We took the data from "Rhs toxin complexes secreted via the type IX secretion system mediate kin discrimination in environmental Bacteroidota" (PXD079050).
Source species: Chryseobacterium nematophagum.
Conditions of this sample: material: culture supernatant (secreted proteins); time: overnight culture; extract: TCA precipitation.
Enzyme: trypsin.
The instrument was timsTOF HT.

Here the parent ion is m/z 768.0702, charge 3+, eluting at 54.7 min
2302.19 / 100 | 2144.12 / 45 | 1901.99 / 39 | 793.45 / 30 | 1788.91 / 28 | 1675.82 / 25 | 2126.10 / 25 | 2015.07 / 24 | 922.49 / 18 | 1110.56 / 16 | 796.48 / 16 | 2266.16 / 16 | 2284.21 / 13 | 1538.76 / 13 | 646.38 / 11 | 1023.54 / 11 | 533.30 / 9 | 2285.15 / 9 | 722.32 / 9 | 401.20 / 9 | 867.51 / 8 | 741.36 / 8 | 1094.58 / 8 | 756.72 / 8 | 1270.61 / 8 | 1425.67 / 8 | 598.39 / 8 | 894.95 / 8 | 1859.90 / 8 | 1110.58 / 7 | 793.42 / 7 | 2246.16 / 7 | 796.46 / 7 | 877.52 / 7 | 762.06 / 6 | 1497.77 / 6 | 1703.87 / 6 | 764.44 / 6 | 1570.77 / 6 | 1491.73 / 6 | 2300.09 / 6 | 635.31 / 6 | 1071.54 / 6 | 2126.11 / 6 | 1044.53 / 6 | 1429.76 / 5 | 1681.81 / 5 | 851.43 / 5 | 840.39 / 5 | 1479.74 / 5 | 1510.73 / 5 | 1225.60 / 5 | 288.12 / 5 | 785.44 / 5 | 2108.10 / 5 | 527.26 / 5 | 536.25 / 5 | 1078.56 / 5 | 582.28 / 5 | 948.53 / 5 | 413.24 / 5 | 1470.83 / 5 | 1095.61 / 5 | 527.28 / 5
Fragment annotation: y4 533.30; y5 +L 646.38; y6 +F 793.45; y7 +E 922.49; y8 +T 1023.54; y9 +S 1110.56; y10 +D 1225.60; y12 +AE 1425.67; y13 +I 1538.76; y14 +H 1675.82; y15 +L 1788.91; y15++ 894.95; y16 +I 1901.99; y17 +I 2015.07; y18 +E 2144.12; b3 +GTE 288.12; b4 +I 401.20; b7 +ILH 764.44; b8 +I 877.52; b19++ 1078.56; y18-H2O 2126.10; b14-H2O 1491.73; prec-H2O+++ 762.06; prec 2302.19
First choice: GTEIILHIAEDSTEFLEEKK [very strong]
Calculated mass: 2301.1740 Da; Share of listed intensity explained: 62%; Bonds covered: 15 of 19; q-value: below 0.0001; Neutral mass: 2301.189 Da; Stretches of unproven order: G1-T2, A9-E10, E17-K19